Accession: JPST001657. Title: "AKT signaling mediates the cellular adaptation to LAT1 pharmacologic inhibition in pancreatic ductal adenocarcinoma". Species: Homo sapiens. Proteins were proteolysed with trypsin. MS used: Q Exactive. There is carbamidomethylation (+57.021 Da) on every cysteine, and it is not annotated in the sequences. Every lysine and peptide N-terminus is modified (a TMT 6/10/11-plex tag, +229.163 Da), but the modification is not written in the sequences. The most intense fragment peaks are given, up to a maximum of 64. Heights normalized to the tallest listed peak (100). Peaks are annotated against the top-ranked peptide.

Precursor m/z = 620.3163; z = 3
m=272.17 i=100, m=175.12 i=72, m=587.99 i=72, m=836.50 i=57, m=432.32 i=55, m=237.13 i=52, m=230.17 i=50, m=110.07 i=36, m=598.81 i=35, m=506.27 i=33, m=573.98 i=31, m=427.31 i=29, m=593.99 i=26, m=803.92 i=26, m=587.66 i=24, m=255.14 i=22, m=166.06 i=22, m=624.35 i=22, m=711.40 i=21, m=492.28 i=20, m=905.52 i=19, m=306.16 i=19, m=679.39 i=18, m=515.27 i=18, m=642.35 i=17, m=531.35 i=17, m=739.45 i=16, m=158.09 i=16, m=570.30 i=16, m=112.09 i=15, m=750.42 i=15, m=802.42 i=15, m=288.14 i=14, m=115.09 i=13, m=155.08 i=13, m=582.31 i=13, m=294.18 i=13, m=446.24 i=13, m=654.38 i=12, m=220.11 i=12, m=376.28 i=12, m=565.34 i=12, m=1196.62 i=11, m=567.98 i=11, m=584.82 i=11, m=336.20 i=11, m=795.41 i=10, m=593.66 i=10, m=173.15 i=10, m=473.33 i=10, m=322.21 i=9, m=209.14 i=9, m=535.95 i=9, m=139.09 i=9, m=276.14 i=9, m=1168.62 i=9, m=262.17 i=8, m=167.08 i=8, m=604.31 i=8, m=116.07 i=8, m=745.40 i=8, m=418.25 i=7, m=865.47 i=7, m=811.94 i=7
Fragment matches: [(175.12, "y1 +R"), (272.17, "y2 +P"), (336.20, "b4(2+)"), (506.27, "b8(2+)"), (570.30, "b10(2+) +AG"), (1196.62, "b11 +G"), (598.81, "b11(2+)"), (158.09, "y1-NH3"), (255.14, "y2-NH3"), (679.39, "y7-H3PO4"), (750.42, "y8-H3PO4"), (654.38, "b4-NH3"), (711.40, "b5-NH3"), (865.47, "b7-NH3"), (745.40, "b14-H3PO4(2+)"), (1168.62, "a11"), (587.66, "precursor-H3PO4(3+)"), (112.09, "imm. R-NH3"), (230.17, "intact tag")]
Peptide: VRGEGPGEAGGPLT[+79.9663]PR (probable)
Theoretical neutral mass: 1857.9301 Da; Precursor mass error: -1.6 ppm; Explained intensity: 37%; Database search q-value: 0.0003; Species: Homo sapiens; Neutral mass: 1857.927 Da; Stretches of unproven order: V1-E4, G5-E8, A9-G10, P12-T14